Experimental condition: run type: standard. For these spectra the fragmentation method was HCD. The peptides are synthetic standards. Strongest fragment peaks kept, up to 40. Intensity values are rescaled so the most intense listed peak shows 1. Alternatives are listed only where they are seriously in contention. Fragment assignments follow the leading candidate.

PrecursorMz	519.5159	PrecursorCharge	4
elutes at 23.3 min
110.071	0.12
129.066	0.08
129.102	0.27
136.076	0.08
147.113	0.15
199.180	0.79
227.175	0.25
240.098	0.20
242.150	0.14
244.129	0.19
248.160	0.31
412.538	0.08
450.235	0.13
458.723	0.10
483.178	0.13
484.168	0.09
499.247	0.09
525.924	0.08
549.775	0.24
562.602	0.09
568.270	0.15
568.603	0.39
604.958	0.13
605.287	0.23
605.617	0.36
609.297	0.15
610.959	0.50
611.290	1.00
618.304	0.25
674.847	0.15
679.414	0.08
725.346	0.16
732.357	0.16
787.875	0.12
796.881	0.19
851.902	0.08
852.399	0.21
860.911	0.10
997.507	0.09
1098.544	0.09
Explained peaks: y1 +K = 147.11 | y2 +T = 248.16 | y6 = 725.35 | y9(2+) +SGK = 499.25 | y10 +T = 1098.54 | y10(2+) = 549.78 | y11(2+) +H = 618.30 | y11(3+) = 412.54 | y12(2+) +I = 674.85 | y12(3+) = 450.24 | y13(2+) +D = 732.36 | y14(2+) +E = 796.88 | y15(2+) +Q = 860.91 | b2 +LL = 227.18 | y1-H2O = 129.10 | y11-H2O(2+) = 609.30 | y14-H2O(2+) = 787.88 | y15-H2O(2+) = 851.90 | y15-NH3(2+) = 852.40 | a2 = 199.18 | internal LQ = 242.15 | imm H = 110.07
Sequence: LLQQEDIHTSGKSNFETK
Chance of being right: 99%
Precursor error: +0.7 ppm | Explained intensity: 52% | Residues the ladder does not order: S10-K12, S13-E16